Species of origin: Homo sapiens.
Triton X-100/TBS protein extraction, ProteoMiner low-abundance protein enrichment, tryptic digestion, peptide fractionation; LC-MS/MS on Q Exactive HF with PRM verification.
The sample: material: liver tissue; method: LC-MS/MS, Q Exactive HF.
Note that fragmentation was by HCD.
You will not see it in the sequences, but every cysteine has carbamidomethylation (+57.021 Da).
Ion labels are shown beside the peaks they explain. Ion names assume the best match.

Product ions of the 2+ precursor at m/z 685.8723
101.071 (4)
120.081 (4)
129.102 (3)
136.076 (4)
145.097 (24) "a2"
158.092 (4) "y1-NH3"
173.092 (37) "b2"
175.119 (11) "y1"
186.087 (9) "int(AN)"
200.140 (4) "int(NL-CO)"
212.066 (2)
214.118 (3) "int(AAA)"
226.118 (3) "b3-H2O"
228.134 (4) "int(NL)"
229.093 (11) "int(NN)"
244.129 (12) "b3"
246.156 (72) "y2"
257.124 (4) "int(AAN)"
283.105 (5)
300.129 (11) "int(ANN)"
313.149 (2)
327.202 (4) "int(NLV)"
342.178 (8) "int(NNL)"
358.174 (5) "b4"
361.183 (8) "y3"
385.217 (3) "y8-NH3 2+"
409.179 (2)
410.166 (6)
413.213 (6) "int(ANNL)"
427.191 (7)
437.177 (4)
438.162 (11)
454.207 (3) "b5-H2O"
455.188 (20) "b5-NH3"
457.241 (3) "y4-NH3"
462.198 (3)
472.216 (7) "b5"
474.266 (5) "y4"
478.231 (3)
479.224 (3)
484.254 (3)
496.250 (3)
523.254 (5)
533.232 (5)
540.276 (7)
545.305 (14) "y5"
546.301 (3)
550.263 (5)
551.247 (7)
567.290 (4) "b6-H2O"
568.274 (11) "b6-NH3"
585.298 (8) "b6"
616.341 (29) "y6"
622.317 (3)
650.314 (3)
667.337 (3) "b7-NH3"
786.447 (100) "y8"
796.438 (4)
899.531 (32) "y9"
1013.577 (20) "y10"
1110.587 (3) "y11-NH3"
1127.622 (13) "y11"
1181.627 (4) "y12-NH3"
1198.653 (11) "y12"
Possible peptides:
- TAANNLVAAAIDAR: secure, 99%
Elemental formula: C57H99N19O20; Theoretical neutral mass: 1369.7314 Da; Precursor error: -1.0 ppm; Explained intensity: 83%; Protein: C-1-tetrahydrofolate synthase, cytoplasmic (MTHFD1, P11586); Order not shown by the fragments: T1-A2, V7-A8